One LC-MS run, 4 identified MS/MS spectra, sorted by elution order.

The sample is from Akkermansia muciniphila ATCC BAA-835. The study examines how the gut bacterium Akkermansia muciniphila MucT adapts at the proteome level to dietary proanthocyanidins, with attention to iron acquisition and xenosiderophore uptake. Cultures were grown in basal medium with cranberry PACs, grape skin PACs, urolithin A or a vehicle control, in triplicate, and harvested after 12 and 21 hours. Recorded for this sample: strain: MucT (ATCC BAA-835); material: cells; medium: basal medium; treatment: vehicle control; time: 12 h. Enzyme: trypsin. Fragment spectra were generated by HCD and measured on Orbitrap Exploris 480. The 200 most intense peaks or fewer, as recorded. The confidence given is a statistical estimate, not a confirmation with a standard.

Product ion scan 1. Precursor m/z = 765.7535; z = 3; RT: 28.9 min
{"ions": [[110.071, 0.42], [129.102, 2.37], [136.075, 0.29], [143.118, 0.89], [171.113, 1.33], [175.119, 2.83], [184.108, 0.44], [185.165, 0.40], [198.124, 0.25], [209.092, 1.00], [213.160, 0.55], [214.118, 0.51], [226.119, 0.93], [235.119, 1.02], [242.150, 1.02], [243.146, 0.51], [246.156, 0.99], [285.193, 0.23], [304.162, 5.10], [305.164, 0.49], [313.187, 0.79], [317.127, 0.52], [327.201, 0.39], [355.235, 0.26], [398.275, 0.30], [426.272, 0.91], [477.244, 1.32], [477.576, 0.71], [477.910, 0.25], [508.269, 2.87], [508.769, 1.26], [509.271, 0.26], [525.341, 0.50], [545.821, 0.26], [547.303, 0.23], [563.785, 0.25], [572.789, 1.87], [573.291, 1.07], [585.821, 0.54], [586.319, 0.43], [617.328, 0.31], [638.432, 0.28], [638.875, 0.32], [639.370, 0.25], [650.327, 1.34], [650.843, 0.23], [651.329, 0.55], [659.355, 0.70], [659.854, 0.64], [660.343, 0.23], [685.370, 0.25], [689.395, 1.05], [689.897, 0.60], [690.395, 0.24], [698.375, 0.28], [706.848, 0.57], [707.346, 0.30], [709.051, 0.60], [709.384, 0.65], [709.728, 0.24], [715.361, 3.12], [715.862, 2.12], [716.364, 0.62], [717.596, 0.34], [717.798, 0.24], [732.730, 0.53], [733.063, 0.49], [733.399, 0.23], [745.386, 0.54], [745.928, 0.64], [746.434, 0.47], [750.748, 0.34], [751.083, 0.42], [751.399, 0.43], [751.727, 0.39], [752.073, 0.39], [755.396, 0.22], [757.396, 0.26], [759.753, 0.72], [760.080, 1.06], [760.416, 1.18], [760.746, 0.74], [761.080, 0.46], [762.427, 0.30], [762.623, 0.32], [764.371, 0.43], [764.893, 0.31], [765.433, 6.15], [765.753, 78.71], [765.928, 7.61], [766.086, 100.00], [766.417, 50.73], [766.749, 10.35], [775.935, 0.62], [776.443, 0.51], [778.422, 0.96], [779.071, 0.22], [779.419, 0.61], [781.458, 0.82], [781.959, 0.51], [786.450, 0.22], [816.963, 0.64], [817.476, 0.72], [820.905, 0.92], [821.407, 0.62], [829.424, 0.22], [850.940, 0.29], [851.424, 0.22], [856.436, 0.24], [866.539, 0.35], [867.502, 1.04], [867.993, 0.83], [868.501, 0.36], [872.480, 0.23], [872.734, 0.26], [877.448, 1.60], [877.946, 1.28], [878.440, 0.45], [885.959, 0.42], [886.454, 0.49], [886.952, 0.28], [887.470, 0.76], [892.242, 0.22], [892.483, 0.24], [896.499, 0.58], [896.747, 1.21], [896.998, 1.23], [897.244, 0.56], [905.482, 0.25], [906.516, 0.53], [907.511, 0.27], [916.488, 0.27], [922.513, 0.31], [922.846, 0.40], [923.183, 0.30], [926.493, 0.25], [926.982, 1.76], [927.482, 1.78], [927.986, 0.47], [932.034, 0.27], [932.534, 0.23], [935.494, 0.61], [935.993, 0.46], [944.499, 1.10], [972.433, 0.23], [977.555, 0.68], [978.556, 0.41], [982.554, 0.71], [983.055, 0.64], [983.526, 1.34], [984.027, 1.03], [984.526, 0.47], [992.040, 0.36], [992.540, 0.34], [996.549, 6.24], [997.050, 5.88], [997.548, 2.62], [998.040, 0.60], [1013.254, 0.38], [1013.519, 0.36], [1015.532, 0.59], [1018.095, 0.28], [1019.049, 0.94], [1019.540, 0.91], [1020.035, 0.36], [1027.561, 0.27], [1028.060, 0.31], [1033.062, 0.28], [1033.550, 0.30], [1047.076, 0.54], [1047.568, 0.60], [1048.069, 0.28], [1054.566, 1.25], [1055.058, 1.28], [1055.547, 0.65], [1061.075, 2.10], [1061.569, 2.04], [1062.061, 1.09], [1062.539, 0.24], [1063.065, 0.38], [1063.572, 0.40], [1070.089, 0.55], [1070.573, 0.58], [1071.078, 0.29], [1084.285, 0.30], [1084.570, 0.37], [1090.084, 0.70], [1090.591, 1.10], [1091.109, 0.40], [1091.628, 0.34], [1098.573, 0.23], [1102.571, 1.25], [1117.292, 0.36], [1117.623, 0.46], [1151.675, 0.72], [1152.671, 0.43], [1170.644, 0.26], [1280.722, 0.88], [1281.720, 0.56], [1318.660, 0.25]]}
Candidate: VAAALVLLDREEGGRQAIEER 99%
Modifications: none
Molecular formula: C97H167N31O33
Theoretical neutral mass: 2294.2343 Da
Source protein: Orotate phosphoribosyltransferase (pyrE, B2UPP1)
Measured neutral mass: 2294.239 Da
Fragment assignments: 143.12 = a2 | 171.11 = b2 | 175.12 = y1 | 185.17 = internal-LV-CO | 213.16 = internal-LV | 214.12 = internal-AAA | 242.15 = b3 | 285.19 = a4 | 304.16 = y2 | 305.16 = y2 M+1 | 313.19 = b4 | 327.20 = internal-AAAL | 355.24 = internal-AALV | 398.28 = a5 | 426.27 = b5 | 508.27 = y9²⁺ | 508.77 = y9²⁺ M+1 | 509.27 = y9²⁺ M+2 | 525.34 = b6 | 563.79 = y10-H2O²⁺ | 572.79 = y10²⁺ | 573.29 = y10²⁺ M+1 | 617.33 = y5 | 638.43 = b7 | 685.37 = y18³⁺ | 706.85 = y12-NH3²⁺ | 707.35 = y12-NH3²⁺ M+1 | 709.05 = y19³⁺ | 709.38 = y19³⁺ M+1 | 715.36 = y12²⁺ | 715.86 = y12²⁺ M+1 | 716.36 = y12²⁺ M+2 | 732.73 = y20³⁺ | 733.06 = y20³⁺ M+1 | 733.40 = y20³⁺ M+2 | 745.39 = y6 | 759.75 = precursor-H2O³⁺ | 765.75 = precursor³⁺ | 766.09 = precursor³⁺ M+1 | 766.42 = precursor³⁺ M+2 | 766.75 = precursor³⁺ M+3 | 775.94 = b15²⁺ | 776.44 = b15²⁺ M+1 | 820.91 = y14-NH3²⁺ | 821.41 = y14-NH3²⁺ M+1 | 829.42 = y14²⁺ | 866.54 = b9 | 877.45 = y15-NH3²⁺ | 877.95 = y15-NH3²⁺ M+1 | 878.44 = y15-NH3²⁺ M+2 | 885.96 = y15²⁺ | 886.45 = y15²⁺ M+1 | 886.95 = y15²⁺ M+2 | 926.49 = y16-H2O²⁺ | 926.98 = y16-NH3²⁺ | 927.48 = y16-NH3²⁺ M+1 | 927.99 = y16-NH3²⁺ M+2 | 932.03 = b18²⁺ | 932.53 = b18²⁺ M+1 | 935.49 = y16²⁺ | 935.99 = y16²⁺ M+1 | 983.53 = y17-NH3²⁺ | 984.03 = y17-NH3²⁺ M+1 | 984.53 = y17-NH3²⁺ M+2 | 992.04 = y17²⁺ | 992.54 = y17²⁺ M+1 | 996.55 = b19²⁺ | 997.05 = b19²⁺ M+1 | 997.55 = b19²⁺ M+2 | 1015.53 = y9 | 1019.05 = y18-NH3²⁺ | 1027.56 = y18²⁺ | 1028.06 = y18²⁺ M+1 | 1054.57 = y19-NH3²⁺ | 1055.06 = y19-NH3²⁺ M+1 | 1061.08 = b20²⁺ | 1061.57 = b20²⁺ M+1 | 1090.08 = y20-NH3²⁺ | 1090.59 = y20-NH3²⁺ M+1 | 1151.68 = b11 | 1152.67 = b11 M+1 | 1280.72 = b12 | 1281.72 = b12 M+1
Probably co-isolated: NKPHVNVGTIGHVDHGKTSLTAAITSVLAKKGFAEAR/5 at m/z 765.82, with 243.15 = b2 | 246.16 = y2 | 650.33 = y6 | 778.42 = y7 | 906.52 = y8 | 977.56 = y9

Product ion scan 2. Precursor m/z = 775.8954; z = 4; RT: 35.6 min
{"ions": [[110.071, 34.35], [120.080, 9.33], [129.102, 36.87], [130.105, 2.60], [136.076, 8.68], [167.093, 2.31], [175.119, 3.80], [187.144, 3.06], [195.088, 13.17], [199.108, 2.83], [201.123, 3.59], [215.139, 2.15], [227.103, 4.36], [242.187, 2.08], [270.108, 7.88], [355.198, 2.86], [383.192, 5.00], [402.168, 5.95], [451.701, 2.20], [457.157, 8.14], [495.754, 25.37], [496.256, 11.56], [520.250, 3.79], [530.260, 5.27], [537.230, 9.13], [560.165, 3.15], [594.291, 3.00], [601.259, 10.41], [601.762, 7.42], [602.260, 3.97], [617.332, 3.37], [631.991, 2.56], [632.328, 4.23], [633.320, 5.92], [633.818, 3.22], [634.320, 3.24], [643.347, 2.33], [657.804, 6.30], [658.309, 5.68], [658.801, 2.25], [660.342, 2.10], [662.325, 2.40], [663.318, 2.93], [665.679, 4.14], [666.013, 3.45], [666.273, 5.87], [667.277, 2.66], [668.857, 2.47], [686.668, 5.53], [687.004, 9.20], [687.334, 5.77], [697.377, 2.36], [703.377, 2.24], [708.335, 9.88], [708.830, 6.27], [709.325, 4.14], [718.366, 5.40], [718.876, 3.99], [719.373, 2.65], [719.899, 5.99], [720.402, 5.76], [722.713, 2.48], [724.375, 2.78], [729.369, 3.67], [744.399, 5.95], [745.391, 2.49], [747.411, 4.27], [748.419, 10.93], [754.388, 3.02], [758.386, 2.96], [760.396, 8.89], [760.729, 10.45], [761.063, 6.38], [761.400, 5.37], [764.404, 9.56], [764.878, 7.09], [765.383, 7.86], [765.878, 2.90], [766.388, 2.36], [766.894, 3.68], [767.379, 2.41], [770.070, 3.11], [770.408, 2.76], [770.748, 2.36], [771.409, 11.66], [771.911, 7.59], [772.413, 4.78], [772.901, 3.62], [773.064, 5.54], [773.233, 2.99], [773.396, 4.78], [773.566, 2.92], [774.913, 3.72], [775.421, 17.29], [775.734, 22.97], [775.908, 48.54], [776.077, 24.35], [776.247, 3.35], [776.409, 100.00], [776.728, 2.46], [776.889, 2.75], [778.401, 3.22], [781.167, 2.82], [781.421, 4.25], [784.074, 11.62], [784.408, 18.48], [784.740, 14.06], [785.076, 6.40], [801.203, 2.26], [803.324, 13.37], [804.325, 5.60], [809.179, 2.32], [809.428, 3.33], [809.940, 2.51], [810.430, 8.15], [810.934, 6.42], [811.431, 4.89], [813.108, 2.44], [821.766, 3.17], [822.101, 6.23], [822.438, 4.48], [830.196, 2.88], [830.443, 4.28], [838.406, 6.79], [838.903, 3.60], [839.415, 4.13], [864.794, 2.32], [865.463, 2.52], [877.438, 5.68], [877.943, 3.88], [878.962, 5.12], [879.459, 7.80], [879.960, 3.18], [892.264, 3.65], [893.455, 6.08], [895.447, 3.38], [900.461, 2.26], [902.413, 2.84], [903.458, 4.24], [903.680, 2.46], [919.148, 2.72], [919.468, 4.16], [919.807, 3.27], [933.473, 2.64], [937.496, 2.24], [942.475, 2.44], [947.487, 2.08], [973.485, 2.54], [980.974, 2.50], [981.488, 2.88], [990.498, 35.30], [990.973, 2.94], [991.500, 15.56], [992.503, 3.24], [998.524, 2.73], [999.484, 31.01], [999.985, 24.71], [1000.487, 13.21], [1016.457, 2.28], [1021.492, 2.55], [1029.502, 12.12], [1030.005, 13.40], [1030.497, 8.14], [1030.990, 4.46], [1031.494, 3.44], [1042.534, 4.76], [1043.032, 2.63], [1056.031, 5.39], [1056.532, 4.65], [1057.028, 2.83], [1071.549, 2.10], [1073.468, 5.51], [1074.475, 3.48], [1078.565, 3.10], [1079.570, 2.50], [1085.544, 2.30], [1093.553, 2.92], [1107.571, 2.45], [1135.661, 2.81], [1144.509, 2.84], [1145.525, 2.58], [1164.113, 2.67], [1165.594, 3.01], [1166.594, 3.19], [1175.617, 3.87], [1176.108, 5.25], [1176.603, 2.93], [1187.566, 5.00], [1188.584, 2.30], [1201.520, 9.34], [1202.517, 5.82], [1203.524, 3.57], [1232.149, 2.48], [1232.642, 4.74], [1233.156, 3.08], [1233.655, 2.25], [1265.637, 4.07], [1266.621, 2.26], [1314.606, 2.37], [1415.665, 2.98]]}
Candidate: KSDGQLILREVAQCPDEDIPEFQNISR 90%
Modifications: none
Molecular formula: C132H214N38O46S
Theoretical neutral mass: 3099.5295 Da
Source protein: UTP--glucose-1-phosphate uridylyltransferase (Amuc_1741, B2UMK3)
Measured neutral mass: 3099.552 Da
Fragment assignments: 120.08 = immonium F | 175.12 = y1 | 199.11 = b2-NH3 | 457.16 = internal-PDED | 495.75 = y8²⁺ | 496.26 = y8²⁺ M+1 | 617.33 = y5 | 719.90 = b13²⁺ | 720.40 = b13²⁺ M+1 | 764.40 = y6 | 771.41 = b14²⁺ | 771.91 = b14²⁺ M+1 | 772.41 = b14²⁺ M+2 | 877.44 = b16²⁺ | 877.94 = b16²⁺ M+1 | 893.46 = y7 | 990.50 = y8 | 990.97 = b18-NH3²⁺ | 991.50 = y8 M+1 | 992.50 = y8 M+2 | 999.48 = b18²⁺ | 999.99 = b18²⁺ M+1 | 1000.49 = b18²⁺ M+2 | 1056.03 = b19²⁺ | 1056.53 = b19²⁺ M+1 | 1057.03 = b19²⁺ M+2

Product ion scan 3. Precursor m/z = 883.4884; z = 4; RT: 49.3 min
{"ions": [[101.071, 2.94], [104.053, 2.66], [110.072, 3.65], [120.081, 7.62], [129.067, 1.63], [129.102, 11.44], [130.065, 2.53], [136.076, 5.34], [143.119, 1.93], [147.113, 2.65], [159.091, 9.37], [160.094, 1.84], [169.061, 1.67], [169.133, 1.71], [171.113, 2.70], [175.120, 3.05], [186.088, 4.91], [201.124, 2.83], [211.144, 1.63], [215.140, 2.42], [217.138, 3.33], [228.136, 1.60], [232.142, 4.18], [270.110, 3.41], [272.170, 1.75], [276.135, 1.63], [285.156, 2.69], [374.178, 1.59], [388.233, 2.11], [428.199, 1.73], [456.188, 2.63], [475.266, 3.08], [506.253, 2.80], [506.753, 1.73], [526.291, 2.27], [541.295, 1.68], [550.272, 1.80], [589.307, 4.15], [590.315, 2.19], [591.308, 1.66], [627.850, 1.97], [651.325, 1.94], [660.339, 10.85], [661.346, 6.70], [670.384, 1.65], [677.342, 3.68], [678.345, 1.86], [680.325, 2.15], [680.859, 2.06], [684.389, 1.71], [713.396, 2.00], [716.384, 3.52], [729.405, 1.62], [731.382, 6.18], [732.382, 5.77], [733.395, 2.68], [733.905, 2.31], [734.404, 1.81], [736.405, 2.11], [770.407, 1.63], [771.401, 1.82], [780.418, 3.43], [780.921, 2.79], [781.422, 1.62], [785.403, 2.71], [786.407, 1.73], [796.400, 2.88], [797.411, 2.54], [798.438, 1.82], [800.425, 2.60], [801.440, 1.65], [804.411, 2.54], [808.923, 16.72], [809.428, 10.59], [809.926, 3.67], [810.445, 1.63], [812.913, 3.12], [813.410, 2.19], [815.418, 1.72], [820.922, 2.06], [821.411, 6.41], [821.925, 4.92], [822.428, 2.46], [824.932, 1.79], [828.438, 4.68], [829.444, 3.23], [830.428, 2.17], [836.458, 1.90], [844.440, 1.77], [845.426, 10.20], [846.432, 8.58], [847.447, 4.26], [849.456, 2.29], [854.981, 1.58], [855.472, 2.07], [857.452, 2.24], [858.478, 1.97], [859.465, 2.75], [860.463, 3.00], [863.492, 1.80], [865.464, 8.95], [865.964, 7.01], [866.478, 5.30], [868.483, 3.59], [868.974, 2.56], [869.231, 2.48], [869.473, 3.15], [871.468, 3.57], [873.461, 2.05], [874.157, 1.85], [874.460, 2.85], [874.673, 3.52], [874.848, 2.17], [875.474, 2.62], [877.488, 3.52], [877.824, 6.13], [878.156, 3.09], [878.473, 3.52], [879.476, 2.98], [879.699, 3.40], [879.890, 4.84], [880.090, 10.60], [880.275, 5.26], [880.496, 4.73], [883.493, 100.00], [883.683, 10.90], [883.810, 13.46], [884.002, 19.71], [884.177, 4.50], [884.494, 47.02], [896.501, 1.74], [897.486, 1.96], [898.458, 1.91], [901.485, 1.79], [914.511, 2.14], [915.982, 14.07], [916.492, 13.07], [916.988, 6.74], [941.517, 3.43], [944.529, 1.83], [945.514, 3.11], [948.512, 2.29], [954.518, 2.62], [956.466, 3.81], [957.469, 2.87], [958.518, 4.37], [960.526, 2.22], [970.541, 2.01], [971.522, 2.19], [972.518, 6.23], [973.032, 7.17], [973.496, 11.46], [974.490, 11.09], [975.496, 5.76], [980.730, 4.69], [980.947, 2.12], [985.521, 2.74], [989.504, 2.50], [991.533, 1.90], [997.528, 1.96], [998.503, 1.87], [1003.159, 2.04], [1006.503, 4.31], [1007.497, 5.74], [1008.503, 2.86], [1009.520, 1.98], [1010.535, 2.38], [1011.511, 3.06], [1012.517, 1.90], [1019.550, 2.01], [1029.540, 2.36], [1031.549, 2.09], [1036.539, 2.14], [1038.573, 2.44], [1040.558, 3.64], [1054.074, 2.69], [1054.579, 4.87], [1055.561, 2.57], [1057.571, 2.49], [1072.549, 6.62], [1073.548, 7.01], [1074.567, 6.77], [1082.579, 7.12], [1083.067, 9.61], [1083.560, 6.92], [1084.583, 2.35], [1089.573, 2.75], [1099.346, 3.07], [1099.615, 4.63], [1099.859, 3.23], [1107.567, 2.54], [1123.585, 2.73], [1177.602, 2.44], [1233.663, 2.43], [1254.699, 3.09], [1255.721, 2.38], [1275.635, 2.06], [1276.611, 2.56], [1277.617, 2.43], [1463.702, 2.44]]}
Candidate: ISDPLKLLSETGLGYLTLGQASNTLSGGEAQRLK 90%
Modifications: none
Molecular formula: C154H260N42O52
Theoretical neutral mass: 3529.8992 Da
Source protein: UvrABC system protein A (Amuc_2176, B2UPV5)
Measured neutral mass: 3529.924 Da
Fragment assignments: 101.07 = immonium Q | 129.10 = y1-H2O | 136.08 = immonium Y | 147.11 = y1 | 201.12 = b2 | 526.29 = b5 | 627.85 = b12²⁺ | 680.86 = y13²⁺ | 684.39 = b13²⁺ | 716.38 = y14²⁺ | 771.40 = y15-H2O²⁺ | 780.42 = y15²⁺ | 780.92 = y15²⁺ M+1 | 781.42 = y15²⁺ M+2 | 808.92 = y16²⁺ | 809.43 = y16²⁺ M+1 | 809.93 = y16²⁺ M+2 | 858.48 = y8 | 865.46 = y17²⁺ | 865.96 = y17²⁺ M+1 | 915.98 = y18²⁺ | 916.49 = y18²⁺ M+1 | 916.99 = y18²⁺ M+2 | 945.51 = y9 | 1054.07 = y20²⁺ | 1054.58 = y20²⁺ M+1 | 1082.58 = y21²⁺ | 1254.70 = b12
Probably co-isolated: MLEGFVSLEPGDWLVQNAANSGVGR/3 at m/z 882.77, with 175.12 = y1 | 232.14 = y2 | 374.18 = b3 | 388.23 = y4 | 475.27 = y5 | 589.31 = y6 | 731.38 = y8 | 845.43 = y9 | 1072.55 = y11

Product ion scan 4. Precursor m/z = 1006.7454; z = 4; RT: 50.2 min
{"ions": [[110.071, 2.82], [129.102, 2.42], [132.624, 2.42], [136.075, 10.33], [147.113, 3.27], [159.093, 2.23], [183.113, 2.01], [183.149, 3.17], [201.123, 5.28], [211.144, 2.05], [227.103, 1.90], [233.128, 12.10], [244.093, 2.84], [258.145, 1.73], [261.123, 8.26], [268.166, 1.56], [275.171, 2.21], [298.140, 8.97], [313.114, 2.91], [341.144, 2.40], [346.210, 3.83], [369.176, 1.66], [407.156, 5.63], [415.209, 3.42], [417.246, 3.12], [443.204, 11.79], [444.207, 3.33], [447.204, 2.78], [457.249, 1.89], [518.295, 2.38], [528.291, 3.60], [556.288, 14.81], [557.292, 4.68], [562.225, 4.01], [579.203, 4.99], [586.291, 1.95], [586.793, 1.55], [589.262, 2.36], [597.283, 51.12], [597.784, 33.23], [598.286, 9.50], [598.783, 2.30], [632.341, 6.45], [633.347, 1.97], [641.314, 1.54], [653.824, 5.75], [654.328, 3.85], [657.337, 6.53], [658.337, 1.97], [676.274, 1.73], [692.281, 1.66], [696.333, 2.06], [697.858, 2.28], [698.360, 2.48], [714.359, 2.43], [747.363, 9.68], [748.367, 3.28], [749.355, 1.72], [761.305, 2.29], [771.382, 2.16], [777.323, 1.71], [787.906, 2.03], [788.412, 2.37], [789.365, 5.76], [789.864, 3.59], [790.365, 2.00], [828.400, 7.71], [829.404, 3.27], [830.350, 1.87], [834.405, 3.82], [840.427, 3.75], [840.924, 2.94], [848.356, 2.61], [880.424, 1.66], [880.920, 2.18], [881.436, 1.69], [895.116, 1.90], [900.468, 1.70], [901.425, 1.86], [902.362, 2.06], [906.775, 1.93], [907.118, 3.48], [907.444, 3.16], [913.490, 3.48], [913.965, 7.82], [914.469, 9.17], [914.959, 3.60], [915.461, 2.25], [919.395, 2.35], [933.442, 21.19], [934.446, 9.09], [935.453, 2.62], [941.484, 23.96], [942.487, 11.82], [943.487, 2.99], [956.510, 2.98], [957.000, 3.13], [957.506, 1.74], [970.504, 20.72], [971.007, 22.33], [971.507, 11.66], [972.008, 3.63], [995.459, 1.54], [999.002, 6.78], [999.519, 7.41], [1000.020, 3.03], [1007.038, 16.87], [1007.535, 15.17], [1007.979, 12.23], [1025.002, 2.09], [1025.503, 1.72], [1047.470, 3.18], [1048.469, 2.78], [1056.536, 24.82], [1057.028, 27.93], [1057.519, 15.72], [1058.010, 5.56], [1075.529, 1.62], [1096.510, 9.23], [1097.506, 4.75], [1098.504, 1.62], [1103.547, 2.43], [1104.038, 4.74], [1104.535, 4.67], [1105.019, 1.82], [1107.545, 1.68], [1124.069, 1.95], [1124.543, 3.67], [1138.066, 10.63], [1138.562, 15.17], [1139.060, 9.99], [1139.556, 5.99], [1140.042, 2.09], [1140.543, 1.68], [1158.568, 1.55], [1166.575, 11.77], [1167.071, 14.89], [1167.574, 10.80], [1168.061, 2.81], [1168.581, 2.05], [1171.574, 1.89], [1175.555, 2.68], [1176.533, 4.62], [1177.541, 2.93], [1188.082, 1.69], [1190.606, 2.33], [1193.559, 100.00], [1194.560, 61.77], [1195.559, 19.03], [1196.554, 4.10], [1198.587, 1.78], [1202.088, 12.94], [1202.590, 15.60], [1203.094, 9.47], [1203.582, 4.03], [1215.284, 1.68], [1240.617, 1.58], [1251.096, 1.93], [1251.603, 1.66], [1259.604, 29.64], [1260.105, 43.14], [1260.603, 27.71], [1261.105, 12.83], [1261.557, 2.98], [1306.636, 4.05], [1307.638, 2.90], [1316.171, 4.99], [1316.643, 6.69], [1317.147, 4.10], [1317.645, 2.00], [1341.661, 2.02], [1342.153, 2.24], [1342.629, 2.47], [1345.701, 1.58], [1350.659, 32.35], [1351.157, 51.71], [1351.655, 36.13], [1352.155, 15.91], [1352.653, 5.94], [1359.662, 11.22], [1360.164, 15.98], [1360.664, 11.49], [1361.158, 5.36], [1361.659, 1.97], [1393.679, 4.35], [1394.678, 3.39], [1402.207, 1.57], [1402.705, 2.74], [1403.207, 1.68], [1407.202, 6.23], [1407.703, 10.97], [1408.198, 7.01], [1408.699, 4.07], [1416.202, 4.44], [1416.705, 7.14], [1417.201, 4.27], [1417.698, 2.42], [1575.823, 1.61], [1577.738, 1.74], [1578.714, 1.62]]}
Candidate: AYAHITGGGLPENLERFLGDYGADLSIPYWDNTAAQK 99%
Modifications: none
Molecular formula: C182H267N47O57
Theoretical neutral mass: 4022.9439 Da
Source protein: Phosphoribosylformylglycinamidine cyclo-ligase (Amuc_0457, B2UNI3)
Measured neutral mass: 4022.952 Da
Fragment assignments: 110.07 = immonium H | 129.10 = y1-H2O | 136.08 = immonium Y | 147.11 = y1 | 159.09 = immonium W | 183.11 = internal-LS-H2O | 183.15 = internal-LP-CO | 201.12 = internal-LS | 211.14 = internal-LP | 227.10 = internal-PE | 233.13 = internal-PY-CO | 244.09 = internal-EN | 258.15 = y2-NH3 | 261.12 = internal-PY | 268.17 = internal-GLP | 275.17 = y2 | 341.14 = internal-PEN | 346.21 = y3 | 407.16 = internal-DYGA | 415.21 = a4 | 417.25 = y4 | 443.20 = b4 | 444.21 = b4 M+1 | 447.20 = internal-PYW | 518.30 = y5 | 528.29 = a5 | 556.29 = b5 | 557.29 = b5 M+1 | 597.28 = y10²⁺ | 597.78 = y10²⁺ M+1 | 598.29 = y10²⁺ M+2 | 598.78 = y10²⁺ M+3 | 632.34 = y6 | 633.35 = y6 M+1 | 641.31 = b13²⁺ | 653.82 = y11²⁺ | 654.33 = y11²⁺ M+1 | 657.34 = b6 | 658.34 = b6 M+1 | 676.27 = internal-PYWDN | 697.86 = b14²⁺ | 698.36 = b14²⁺ M+1 | 714.36 = b7 | 747.36 = y7 | 748.37 = y7 M+1 | 771.38 = b8 | 777.32 = internal-PYWDNT | 828.40 = b9 | 829.40 = b9 M+1 | 834.41 = y22³⁺ | 840.43 = b16²⁺ | 840.92 = b16²⁺ M+1 | 906.78 = b26³⁺ | 913.49 = a10 | 913.97 = b17²⁺ | 914.47 = b17²⁺ M+1 | 933.44 = y8 | 934.45 = y8 M+1 | 935.45 = y8 M+2 | 941.48 = b10 | 942.49 = b10 M+1 | 943.49 = b10 M+2 | 970.50 = b18²⁺ | 971.01 = b18²⁺ M+1 | 971.51 = b18²⁺ M+2 | 972.01 = b18²⁺ M+3 | 999.00 = b19²⁺ | 1056.54 = b20²⁺ | 1057.03 = b20²⁺ M+1 | 1096.51 = y9 | 1097.51 = y9 M+1 | 1098.50 = y9 M+2 | 1138.07 = b21²⁺ | 1138.56 = b21²⁺ M+1 | 1139.06 = b21²⁺ M+2 | 1139.56 = b21²⁺ M+3 | 1166.58 = b22²⁺ | 1167.07 = b22²⁺ M+1 | 1167.57 = b22²⁺ M+2 | 1175.56 = y10-H2O | 1176.53 = y10-NH3 | 1177.54 = y10-NH3 M+1 | 1193.56 = y10 | 1194.56 = y10 M+1 | 1195.56 = y10 M+2 | 1196.55 = y10 M+3 | 1202.09 = b23²⁺ | 1202.59 = b23²⁺ M+1 | 1203.09 = b23²⁺ M+2 | 1251.10 = y22²⁺ | 1251.60 = y22²⁺ M+1 | 1259.60 = b24²⁺ | 1260.11 = b24²⁺ M+1 | 1260.60 = b24²⁺ M+2 | 1261.11 = b24²⁺ M+3 | 1306.64 = y11 | 1307.64 = y11 M+1 | 1350.66 = b26-H2O²⁺ | 1351.16 = b26-H2O²⁺ M+1 | 1351.66 = b26-H2O²⁺ M+2 | 1352.16 = b26-H2O²⁺ M+3 | 1359.66 = b26²⁺ | 1360.16 = b26²⁺ M+1 | 1360.66 = b26²⁺ M+2 | 1361.16 = b26²⁺ M+3 | 1393.68 = y12 | 1394.68 = y12 M+1 | 1407.20 = b27-H2O²⁺ | 1407.70 = b27-H2O²⁺ M+1 | 1408.20 = b27-H2O²⁺ M+2 | 1408.70 = b27-H2O²⁺ M+3 | 1416.20 = b27²⁺ | 1416.71 = b27²⁺ M+1 | 1417.20 = b27²⁺ M+2 | 1417.70 = b27²⁺ M+3